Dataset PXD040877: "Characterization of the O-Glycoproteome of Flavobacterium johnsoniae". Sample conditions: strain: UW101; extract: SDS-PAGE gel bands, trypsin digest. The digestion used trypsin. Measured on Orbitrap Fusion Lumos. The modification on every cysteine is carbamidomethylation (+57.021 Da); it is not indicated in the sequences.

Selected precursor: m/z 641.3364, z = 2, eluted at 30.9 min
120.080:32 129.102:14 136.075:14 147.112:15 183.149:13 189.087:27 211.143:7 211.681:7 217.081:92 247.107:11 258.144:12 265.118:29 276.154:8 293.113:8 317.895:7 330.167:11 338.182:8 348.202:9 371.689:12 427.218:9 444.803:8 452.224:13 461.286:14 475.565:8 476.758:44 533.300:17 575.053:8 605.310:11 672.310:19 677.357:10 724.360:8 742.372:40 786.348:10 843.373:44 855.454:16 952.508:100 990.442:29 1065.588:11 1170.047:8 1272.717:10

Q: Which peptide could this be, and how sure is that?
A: SELPIHLSEEK
Probability correct: 99%
Not ruled out: none close

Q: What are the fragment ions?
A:
129.102: y1-H2O
147.112: y1
183.149: LP-CO internal
189.087: a2
211.143: LP internal
217.081: b2
258.144: y2-H2O
276.154: y2
330.167: b3
348.202: PIH internal
371.689: y6++
427.218: b4
461.286: LPIH internal
476.758: y8++
533.300: y9++
605.310: y5
677.357: b6
724.360: y6-H2O
742.372: y6
855.454: y7
952.508: y8
1065.588: y9
Apparently also in the isolation window: EYFGNGYNYR (2+, m/z 641.78): b2 293.113, y2 338.182, y3 452.224, y5 672.310, y6 786.348, y7 843.373, y8 990.442